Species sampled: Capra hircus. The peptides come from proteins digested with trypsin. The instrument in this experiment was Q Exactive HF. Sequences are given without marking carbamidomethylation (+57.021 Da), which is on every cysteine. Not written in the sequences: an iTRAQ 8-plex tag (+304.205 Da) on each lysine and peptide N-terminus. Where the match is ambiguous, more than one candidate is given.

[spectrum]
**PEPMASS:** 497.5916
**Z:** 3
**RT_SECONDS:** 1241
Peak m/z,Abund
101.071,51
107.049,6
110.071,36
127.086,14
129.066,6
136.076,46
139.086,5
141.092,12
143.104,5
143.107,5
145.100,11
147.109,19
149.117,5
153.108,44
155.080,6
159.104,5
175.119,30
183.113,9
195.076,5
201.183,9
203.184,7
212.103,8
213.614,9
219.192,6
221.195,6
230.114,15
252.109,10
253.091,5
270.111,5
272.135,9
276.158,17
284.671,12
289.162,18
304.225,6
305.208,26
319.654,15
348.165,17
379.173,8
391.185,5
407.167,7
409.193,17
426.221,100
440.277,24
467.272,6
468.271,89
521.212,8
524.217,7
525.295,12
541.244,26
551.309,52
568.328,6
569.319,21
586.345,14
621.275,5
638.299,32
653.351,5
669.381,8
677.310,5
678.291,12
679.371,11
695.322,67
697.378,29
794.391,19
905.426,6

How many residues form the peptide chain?
It has 10 residues.

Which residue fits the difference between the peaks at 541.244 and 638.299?
They sit 97.055 apart, and that matches proline (P) (residue mass 97.053).

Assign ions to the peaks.
ion	m/z
y3	426.221
b1	468.271
y6	695.322
b2-18	551.309
Imm-Q	101.071
Imm-Y	136.076
Imm-H	110.071
y5	638.299
y1	175.119
b3	697.378
y4	541.244
a1	440.277
b2	569.319
y7	794.391
y2	289.162
y6^2	348.165
y3-17	409.193
y5^2	319.654
internal-TQ	230.114
internal-GP-28	127.086
y6-17	678.291
b3-18	679.371
internal-HN	252.109
y3^2	213.614
y2-17	272.135
a3	669.381
internal-TQ-18	212.103
y4-17	524.217
internal-GPDH	407.167
y8-17	905.426
internal-GP	155.080
internal-DH	253.091
y6-18	677.310
y5-17	621.275

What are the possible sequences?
{"YTQVGPDHNR": "near certain, 99%"}

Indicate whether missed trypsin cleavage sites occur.
No.

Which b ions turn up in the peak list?
b1, b2 and b3.